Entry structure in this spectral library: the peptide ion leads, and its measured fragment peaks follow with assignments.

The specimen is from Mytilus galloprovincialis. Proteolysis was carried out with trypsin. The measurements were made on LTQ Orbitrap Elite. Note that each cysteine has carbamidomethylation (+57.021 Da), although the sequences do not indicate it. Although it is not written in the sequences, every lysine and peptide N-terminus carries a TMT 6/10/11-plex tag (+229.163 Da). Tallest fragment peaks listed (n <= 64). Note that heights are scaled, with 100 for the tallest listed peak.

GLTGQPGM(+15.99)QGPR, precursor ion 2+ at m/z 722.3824
peak 113.767 / 3
peak 115.488 / 3
peak 123.685 / 3
peak 124.925 / 3
peak 153.326 / 3
peak 170.834 / 4
peak 171.076 / 3
peak 172.309 / 4
peak 181.599 / 4
peak 185.397 / 4
peak 187.050 / 4
peak 188.909 / 3
peak 230.170 / 12 <whole tag>
peak 249.040 / 4
peak 251.248 / 20
peak 252.868 / 4
peak 255.144 / 8 <y2-NH3>
peak 255.260 / 24
peak 257.255 / 28
peak 259.274 / 40
peak 287.191 / 11 <b1>
peak 299.252 / 5
peak 310.614 / 4
peak 312.167 / 12 <y3-NH3>
peak 360.420 / 4
peak 372.279 / 6 <a2>
peak 423.515 / 4
peak 430.173 / 5
peak 443.545 / 5
peak 488.347 / 5
peak 499.811 / 5
peak 558.342 / 8 <b4>
peak 595.248 / 5
peak 654.864 / 5
peak 686.401 / 15 <b5>
peak 689.367 / 6
peak 706.886 / 5
peak 731.508 / 5
peak 744.543 / 7
peak 758.360 / 10 <y7>
peak 789.495 / 6
peak 833.479 / 6
peak 856.471 / 10
peak 921.691 / 5
peak 943.437 / 7 <y9>
peak 965.798 / 6
peak 987.507 / 9 <b8>
peak 1044.488 / 17 <y10>
peak 1128.601 / 8
peak 1150.393 / 7
peak 1205.016 / 6
peak 1214.583 / 8
peak 1221.269 / 6
peak 1270.605 / 10
peak 1285.630 / 19
peak 1286.636 / 100
peak 1288.630 / 51
peak 1439.786 / 9
peak 1445.742 / 9
Match probability: 85%
Lower-ranked matches: GLTGQP(+15.99)GMQGPR, 15%

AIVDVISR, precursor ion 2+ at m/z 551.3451
peak 112.087 / 4 <Imm-R-NH3>
peak 115.087 / 4
peak 116.071 / 3
peak 120.081 / 3
peak 158.092 / 8 <y1-NH3>
peak 175.119 / 31 <y1>
peak 175.157 / 2
peak 188.160 / 5
peak 215.102 / 2 <int(VD)>
peak 230.170 / 34 <whole tag>
peak 245.125 / 13 <y2-NH3>
peak 251.247 / 40
peak 257.255 / 62
peak 259.274 / 71
peak 262.151 / 6 <y2>
peak 273.212 / 7 <a1>
peak 301.207 / 18 <b1>
peak 314.171 / 4 <int(VDV)>
peak 328.187 / 5 <int(IVD)>
peak 375.236 / 4 <y3>
peak 386.296 / 4 <a2>
peak 414.291 / 15 <b2>
peak 471.262 / 4
peak 474.303 / 46 <y4>
peak 509.310 / 2
peak 513.358 / 10 <b3>
peak 521.622 / 2
peak 527.364 / 2
peak 528.766 / 2
peak 556.401 / 3
peak 589.328 / 5 <y5>
peak 598.160 / 2
peak 603.942 / 2
peak 628.386 / 100 <b4>
peak 661.680 / 3
peak 667.687 / 4
peak 688.399 / 11 <y6>
peak 699.460 / 7 <a5>
peak 727.455 / 42 <b5>
peak 737.540 / 3
peak 747.308 / 2
peak 786.427 / 2
peak 800.978 / 2
peak 801.482 / 16 <y7>
peak 805.125 / 3
peak 816.706 / 2
peak 832.484 / 4
peak 840.534 / 6 <b6>
peak 841.876 / 3
peak 852.238 / 2
peak 872.516 / 12
peak 879.420 / 2
peak 926.535 / 4
peak 927.530 / 11
peak 929.546 / 3
peak 936.805 / 3
peak 943.555 / 26
peak 944.556 / 84
peak 947.564 / 23
peak 1006.655 / 3
peak 1041.364 / 3
peak 1062.427 / 3
peak 1078.307 / 4
peak 1101.683 / 5 <precursor>
Match probability: 99%

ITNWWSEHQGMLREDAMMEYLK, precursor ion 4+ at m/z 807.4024
peak 104.053 / 5 <Imm-M>
peak 110.071 / 32 <Imm-H>
peak 136.076 / 16 <Imm-Y>
peak 159.092 / 52 <Imm-W>
peak 175.119 / 4
peak 186.153 / 4
peak 230.170 / 60 <whole tag>
peak 239.154 / 9
peak 251.248 / 62
peak 253.242 / 55
peak 253.254 / 6
peak 255.249 / 4
peak 257.256 / 87
peak 259.263 / 6
peak 259.275 / 84
peak 315.259 / 6 <a1>
peak 316.206 / 4
peak 330.233 / 4
peak 343.255 / 8 <b1>
peak 376.276 / 37 <y1>
peak 402.219 / 29
peak 444.302 / 5 <b2>
peak 473.329 / 100
peak 489.359 / 21 <y2>
peak 521.294 / 7
peak 530.351 / 5 <a3>
peak 549.288 / 23 <y7-NH3^2+>
peak 558.346 / 37 <b3>
peak 634.376 / 12
peak 636.392 / 25
peak 652.424 / 20 <y3>
peak 662.372 / 23
peak 716.431 / 20 <a4>
peak 719.393 / 48
peak 744.423 / 41 <b4>
peak 781.468 / 14 <y4>
peak 783.463 / 26
peak 804.481 / 23
peak 832.478 / 55
peak 870.465 / 5
peak 896.540 / 5
peak 912.508 / 9 <y5>
peak 930.502 / 6 <b5>
peak 951.549 / 14
peak 953.566 / 33
peak 979.545 / 62
peak 1000.518 / 7 <b6-NH3>
peak 1017.539 / 5 <b6>
peak 1043.550 / 4 <y6>
peak 1066.649 / 9
peak 1114.611 / 18
peak 1142.609 / 41
peak 1146.582 / 13 <b7>
peak 1149.549 / 4 <b17-NH3^2+>
peak 1213.714 / 9
peak 1257.666 / 5
peak 1385.761 / 6
peak 1456.798 / 14
peak 1457.800 / 96
peak 1460.809 / 16
peak 1614.931 / 76
peak 1658.800 / 4
peak 1771.790 / 5
peak 1815.880 / 7
Match probability: 99%

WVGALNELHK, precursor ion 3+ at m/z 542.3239
peak 102.055 / 12 <Imm-E>
peak 109.821 / 3
peak 110.071 / 47 <Imm-H>
peak 120.081 / 12
peak 159.092 / 6 <Imm-W>
peak 166.061 / 4
peak 173.149 / 4
peak 176.160 / 4
peak 228.134 / 5 <int(LN)>
peak 230.170 / 42 <whole tag>
peak 248.181 / 6
peak 251.247 / 31
peak 255.260 / 34
peak 257.255 / 38
peak 259.274 / 48
peak 303.657 / 4
peak 326.112 / 3
peak 330.269 / 7
peak 376.275 / 86 <y1>
peak 388.254 / 5 <a1>
peak 408.386 / 3
peak 416.249 / 22 <b1>
peak 432.995 / 3
peak 445.728 / 3
peak 477.324 / 6
peak 513.334 / 78 <y2>
peak 515.318 / 20 <b2>
peak 515.785 / 3
peak 523.315 / 3
peak 532.128 / 4
peak 540.497 / 4
peak 545.350 / 6
peak 572.339 / 53 <b3>
peak 596.728 / 3
peak 615.380 / 21 <a4>
peak 626.415 / 19 <y3>
peak 638.580 / 5
peak 643.376 / 100 <b4>
peak 679.323 / 11
peak 685.827 / 4
peak 696.239 / 4
peak 697.329 / 4
peak 704.036 / 4
peak 711.338 / 4
peak 728.464 / 16 <a5>
peak 729.715 / 4
peak 741.826 / 4
peak 755.458 / 7 <y4>
peak 756.459 / 41 <b5>
peak 773.178 / 4
peak 842.751 / 4
peak 864.165 / 4
peak 869.501 / 9 <y5>
peak 870.501 / 53 <b6>
peak 907.410 / 4
peak 933.130 / 5
peak 971.557 / 7
peak 972.548 / 5
peak 999.543 / 39 <b7>
peak 1079.397 / 4
peak 1111.639 / 5
peak 1231.178 / 5
peak 1321.144 / 5
peak 1501.381 / 6
Match probability: 99%